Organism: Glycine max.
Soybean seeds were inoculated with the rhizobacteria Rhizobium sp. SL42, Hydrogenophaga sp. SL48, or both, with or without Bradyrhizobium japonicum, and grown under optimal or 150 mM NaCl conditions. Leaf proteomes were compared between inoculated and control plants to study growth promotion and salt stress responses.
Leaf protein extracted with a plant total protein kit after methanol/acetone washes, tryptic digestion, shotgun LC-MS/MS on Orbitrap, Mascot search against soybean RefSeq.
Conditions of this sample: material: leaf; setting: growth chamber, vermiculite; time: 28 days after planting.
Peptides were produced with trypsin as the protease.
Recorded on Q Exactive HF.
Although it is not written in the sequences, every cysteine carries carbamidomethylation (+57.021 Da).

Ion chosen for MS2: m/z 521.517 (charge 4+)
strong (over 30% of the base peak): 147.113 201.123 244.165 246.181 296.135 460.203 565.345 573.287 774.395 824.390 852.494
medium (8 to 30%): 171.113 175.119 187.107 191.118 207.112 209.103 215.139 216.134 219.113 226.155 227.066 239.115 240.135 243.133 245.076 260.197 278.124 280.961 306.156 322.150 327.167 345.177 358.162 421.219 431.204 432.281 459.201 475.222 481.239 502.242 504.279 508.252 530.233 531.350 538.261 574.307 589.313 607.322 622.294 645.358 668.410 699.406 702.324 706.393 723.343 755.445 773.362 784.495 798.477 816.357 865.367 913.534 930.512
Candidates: {"SKEDLEAYSAHPSHVSVVK": 0.99}
Formula: C91H143N25O31; Theoretical neutral mass: 2082.0382 Da; Protein: Stress-response A/B barrel domain-containing protein (LOC100527770, C6T5C9); Residues: 99-117; Protein's organism: Glycine max; Measured neutral mass: 2082.039 Da; Residues the ladder does not order: S1-K2, Y8-H11, S16-V17
Marked peaks: 852.494 y8, 147.113 y1, 460.203 b4, 573.287 b5, 246.181 y2, 296.135 int. SAH, 432.281 y4, 216.134 b2, 306.156 int. AHP, 773.362 b7, 702.324 b6, 278.124 int. SAH-H2O, 607.322 int. PSHVSV, 459.201 int. YSAH, 327.167 b3-H2O, 345.177 b3, 508.252 int. PSHVS, 531.350 y5, 358.162 int. EDL, 668.410 y6, 421.219 int. PSHV, 755.445 y7, 322.150 int. HPS